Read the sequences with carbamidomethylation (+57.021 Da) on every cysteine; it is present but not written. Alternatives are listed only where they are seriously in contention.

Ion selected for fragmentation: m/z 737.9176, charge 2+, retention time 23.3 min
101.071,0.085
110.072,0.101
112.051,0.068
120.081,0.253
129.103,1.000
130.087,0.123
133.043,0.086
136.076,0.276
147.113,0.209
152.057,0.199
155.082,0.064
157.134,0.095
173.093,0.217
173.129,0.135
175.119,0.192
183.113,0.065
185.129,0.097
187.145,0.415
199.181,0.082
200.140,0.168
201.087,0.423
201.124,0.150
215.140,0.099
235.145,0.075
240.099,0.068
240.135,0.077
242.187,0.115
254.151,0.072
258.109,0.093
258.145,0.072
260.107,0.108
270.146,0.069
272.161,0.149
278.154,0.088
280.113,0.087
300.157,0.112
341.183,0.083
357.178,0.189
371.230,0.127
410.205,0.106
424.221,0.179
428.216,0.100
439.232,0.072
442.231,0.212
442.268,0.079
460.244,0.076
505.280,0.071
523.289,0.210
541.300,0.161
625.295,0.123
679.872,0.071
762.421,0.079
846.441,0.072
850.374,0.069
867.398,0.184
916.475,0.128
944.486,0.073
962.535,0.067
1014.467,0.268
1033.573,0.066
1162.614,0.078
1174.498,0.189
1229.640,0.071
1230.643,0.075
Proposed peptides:
1. AKLEASLGGIKEMK - 90%
Chemical formula: C64H115N17O20S
Calculated monoisotopic mass: 1473.8225 Da
Precursor error: -1.3 ppm
Explained intensity: 22%
Bond coverage: 7 of 13
Order not fixed by the main ion series: A1-K2, S6-L7, G8-E12
Fragment matches:
- 147.113: y1
- 278.154: y2
- 762.421: y7
- 962.535: y9
- 1033.573: y10
- 1162.614: y11
- 200.140: b2
- 442.268: b4
- 129.103: y1-H2O
- 130.087: y1-NH3
- 183.113: b2-NH3
Probable second peptide in the scan: AEVCFQNGEYTR, 2+, precursor 737.32. Ions: y1 175.119, b2 201.087, b3 300.157, y3 439.232, y5 625.295, y7 867.398, y8 1014.467, y9 1174.498

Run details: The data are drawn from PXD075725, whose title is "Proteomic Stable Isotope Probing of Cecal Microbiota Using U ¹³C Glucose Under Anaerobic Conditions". The sample: organism: mouse cecal microbiota; treatment: 100% U-13C glucose labelling; medium: deoxygenated M9 medium with 0.3 g/L sodium thioglycolate; setting: anaerobic incubation. Protein cleavage by trypsin. MS instrument: Orbitrap Fusion Lumos | fragmentation: HCD.